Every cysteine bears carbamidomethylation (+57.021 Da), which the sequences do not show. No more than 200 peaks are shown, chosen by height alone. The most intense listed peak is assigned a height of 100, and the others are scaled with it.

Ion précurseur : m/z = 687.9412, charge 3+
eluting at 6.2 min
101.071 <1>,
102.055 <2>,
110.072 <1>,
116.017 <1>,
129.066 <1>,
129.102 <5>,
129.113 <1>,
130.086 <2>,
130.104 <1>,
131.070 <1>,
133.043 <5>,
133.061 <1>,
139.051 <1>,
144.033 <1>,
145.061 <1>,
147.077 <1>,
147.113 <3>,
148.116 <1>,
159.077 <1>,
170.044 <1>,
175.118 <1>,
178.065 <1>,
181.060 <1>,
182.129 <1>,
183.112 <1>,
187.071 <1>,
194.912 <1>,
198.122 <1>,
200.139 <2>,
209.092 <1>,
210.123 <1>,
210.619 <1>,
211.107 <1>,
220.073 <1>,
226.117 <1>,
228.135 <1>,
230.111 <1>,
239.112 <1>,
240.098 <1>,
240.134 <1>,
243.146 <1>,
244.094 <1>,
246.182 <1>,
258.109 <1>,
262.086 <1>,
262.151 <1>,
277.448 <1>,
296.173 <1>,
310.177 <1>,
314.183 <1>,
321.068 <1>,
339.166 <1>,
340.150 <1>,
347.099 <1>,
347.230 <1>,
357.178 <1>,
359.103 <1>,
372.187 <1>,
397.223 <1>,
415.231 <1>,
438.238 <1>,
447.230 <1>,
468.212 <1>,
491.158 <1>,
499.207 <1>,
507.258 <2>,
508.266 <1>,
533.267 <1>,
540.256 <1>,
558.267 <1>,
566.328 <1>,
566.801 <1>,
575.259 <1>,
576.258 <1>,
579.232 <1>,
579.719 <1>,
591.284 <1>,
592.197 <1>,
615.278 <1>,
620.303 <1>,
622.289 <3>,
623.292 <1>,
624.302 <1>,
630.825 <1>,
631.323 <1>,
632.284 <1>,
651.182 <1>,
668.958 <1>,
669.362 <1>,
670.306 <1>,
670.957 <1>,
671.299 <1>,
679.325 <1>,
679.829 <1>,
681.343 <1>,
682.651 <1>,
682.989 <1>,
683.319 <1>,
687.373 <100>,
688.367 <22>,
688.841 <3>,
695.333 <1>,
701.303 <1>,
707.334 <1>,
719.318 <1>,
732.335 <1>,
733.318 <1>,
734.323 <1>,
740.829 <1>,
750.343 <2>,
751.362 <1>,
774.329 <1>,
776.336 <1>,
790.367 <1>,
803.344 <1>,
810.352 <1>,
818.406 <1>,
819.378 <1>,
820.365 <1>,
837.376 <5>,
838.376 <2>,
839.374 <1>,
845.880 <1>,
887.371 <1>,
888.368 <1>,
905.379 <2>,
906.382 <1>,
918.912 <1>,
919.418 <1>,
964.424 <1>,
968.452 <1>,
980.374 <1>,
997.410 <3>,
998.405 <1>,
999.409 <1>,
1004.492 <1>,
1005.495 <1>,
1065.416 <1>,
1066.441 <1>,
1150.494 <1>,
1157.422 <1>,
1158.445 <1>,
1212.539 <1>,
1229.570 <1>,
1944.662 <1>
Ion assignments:
| m/z | ion |
|---|---|
| 147.113 | y(1) +K |
| 246.182 | y(2) +V |
| 347.230 | y(3) +T |
| 507.258 | y(4) +C |
| 622.289 | y(5) +D |
| 750.343 | y(6) +Q |
| 837.376 | y(7) +S |
| 997.410 | y(8) +C |
| 499.207 | y(8)++ |
| 1157.422 | y(9) +C |
| 579.232 | y(9)++ |
| 243.146 | b(2) +NK |
| 314.183 | b(3) +A |
| 415.231 | b(4) +T |
| 575.259 | b(5) +C |
| 632.284 | b(6) +G |
| 719.318 | b(7) +S |
| 776.336 | b(8) +G |
| 905.379 | b(9) +E |
| 1065.416 | b(10) +C |
| 129.102 | y(1)-H2O |
| 130.086 | y(1)-NH3 |
| 732.335 | y(6)-H2O |
| 733.318 | y(6)-NH3 |
| 819.378 | y(7)-H2O |
| 820.365 | y(7)-NH3 |
| 980.374 | y(8)-NH3 |
| 226.117 | b(2)-NH3 |
| 296.173 | b(3)-H2O |
| 397.223 | b(4)-H2O |
| 701.303 | b(7)-H2O |
| 887.371 | b(9)-H2O |
| 888.368 | b(9)-NH3 |
| 145.061 | GS internal |
| 159.077 | GE-CO internal |
| 187.071 | GE internal |
| 200.139 | KA internal |
| 262.086 | TC internal |
| 321.068 | CC internal |
| 491.158 | CSQD internal |
| 101.071 | immonium Q |
| 102.055 | immonium E |
| 133.043 | immonium C(cam) |
| 130.104 | y(1)-H2O iso1 |
| 148.116 | y(1) iso1 |
| 508.266 | y(4) iso1 |
| 576.258 | b(5) iso1 |
| 623.292 | y(5) iso1 |
| 734.323 | y(6)-NH3 iso1 |
| 838.376 | y(7) iso1 |
| 839.374 | y(7) iso2 |
| 906.382 | b(9) iso1 |
| 998.405 | y(8) iso1 |
| 999.409 | y(8) iso2 |
Matches:
1. NKATCGSGECCSQDCTVK | 99%
Mods: only the fixed ones | Formula: C76H128N26O33S4 | Calculated mass: 2060.8020 Da | Mass error: -0.1 ppm | Bond coverage: 16 of 17 | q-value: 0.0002 | Source protein: Disintegrin and metalloproteinase domain-containing protein 5 (Adam5, Q3TTE0) | Location: 425-442 | Order not shown by the fragments: N1-K2
Likely co-fragmented peptide: DQKWHDKQYK [z=2] - b(2) 244.094, y(2) 310.177, b(3) 372.187, y(3) 438.238, b(4) 558.267, y(4) 566.328, b(6) 810.352, y(7) 1004.492, b(9) 1229.570

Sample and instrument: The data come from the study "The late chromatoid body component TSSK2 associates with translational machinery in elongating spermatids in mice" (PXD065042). The sample was sourced from Mus musculus. Sample details: strain: C57BL/6; material: testis lysate; treatment: anti-TSSK2 immunoprecipitation; extract: co-immunoprecipitation on Protein G beads. The protein sample was treated with trypsin for digestion. Instrument = Q Exactive HF; fragmentation = HCD.